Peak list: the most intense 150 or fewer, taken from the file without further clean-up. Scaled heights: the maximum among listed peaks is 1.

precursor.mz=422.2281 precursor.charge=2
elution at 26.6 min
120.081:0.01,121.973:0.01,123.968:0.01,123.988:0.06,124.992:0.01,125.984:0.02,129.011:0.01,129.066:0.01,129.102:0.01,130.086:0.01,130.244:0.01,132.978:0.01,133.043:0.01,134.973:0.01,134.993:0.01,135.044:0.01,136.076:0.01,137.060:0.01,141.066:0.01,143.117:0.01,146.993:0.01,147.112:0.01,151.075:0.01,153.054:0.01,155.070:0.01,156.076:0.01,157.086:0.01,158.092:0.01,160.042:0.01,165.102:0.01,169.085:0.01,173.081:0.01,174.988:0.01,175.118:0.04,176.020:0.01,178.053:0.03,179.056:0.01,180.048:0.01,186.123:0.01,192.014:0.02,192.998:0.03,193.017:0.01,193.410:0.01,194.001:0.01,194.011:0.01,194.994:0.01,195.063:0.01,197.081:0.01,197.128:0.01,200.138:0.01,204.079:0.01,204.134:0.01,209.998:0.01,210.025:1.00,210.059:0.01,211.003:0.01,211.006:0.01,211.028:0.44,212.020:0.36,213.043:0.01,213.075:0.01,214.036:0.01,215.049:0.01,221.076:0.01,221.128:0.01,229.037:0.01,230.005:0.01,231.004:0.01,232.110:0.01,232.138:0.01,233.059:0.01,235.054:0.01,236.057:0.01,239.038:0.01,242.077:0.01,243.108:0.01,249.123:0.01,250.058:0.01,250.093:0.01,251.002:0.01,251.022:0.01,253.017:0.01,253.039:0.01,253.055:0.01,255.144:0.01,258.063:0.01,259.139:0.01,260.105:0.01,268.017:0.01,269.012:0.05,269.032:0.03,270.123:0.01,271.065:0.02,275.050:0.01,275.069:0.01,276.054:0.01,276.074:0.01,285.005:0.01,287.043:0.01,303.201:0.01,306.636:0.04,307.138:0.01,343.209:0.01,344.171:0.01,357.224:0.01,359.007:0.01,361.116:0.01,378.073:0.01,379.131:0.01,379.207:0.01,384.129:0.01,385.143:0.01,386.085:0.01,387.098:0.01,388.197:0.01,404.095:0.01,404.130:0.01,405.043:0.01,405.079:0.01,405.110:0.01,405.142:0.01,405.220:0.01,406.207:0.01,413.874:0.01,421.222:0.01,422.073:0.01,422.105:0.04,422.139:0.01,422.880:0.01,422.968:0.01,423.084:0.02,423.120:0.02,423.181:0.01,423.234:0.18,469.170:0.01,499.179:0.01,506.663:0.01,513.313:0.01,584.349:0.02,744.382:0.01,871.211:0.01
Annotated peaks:
- y1, 175.118
- y6, 584.349
- y5, 513.313
- y7, 744.382
- y2-17, 255.144
- y1-17, 158.092
- b2, 260.105
- y3, 343.209
- a2, 232.110
- imm. C(cam), 133.043
Shortlist:
* VC[Carbamidomethyl]AGLAPR | strong, 90%
Modifications: carbamidomethylation on C2
Theoretical neutral mass: 842.4433 Da
Mass error: -1.9 ppm
Matched intensity: 3%
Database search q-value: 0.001
Species: Homo sapiens
Order not shown by the fragments: G4-L5, A6-P7

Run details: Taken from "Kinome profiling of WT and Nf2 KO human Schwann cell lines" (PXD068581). The biological source of the sample is Homo sapiens. Peptides were generated by digestion with trypsin. Data were collected with HCD fragmentation on Q Exactive HF.